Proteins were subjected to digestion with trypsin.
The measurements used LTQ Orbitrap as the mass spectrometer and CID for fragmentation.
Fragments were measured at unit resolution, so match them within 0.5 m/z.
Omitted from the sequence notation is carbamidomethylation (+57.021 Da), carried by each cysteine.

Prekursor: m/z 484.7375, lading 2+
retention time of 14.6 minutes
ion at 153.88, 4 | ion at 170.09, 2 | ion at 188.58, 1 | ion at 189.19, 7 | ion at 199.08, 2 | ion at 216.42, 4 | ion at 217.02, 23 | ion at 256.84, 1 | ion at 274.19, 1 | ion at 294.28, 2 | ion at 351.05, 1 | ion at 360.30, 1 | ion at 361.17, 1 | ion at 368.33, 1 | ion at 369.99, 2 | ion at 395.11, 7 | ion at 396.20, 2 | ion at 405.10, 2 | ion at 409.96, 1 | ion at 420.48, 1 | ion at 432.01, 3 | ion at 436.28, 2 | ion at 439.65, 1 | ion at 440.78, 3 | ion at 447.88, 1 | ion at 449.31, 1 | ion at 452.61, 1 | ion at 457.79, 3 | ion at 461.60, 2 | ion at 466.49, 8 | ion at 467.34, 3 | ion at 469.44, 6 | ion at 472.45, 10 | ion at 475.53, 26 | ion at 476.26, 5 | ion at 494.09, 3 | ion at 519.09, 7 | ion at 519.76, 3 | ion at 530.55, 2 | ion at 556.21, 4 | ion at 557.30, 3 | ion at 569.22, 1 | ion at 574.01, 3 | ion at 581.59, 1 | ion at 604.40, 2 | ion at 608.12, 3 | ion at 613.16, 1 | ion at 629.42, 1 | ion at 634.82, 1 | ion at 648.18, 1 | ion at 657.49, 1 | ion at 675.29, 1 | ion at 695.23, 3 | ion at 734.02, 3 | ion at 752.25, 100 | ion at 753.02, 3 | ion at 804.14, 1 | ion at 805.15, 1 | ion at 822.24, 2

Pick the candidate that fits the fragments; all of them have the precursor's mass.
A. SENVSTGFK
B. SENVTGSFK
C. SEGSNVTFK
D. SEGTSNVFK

SEGSNVTFK, choice C. Per candidate, the matched b and y ions number 8 for A, 6 for B, 14 for C and 8 for D.

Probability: 0.99
Labelled peaks: y3 395.11 | y4 494.09 | y5 608.12 | y6 695.23 | y7 752.25 | b2 217.02 | b6 574.01 | b6-H2O 556.21 | precursor-H2O++ 475.53 | y3 13C 396.20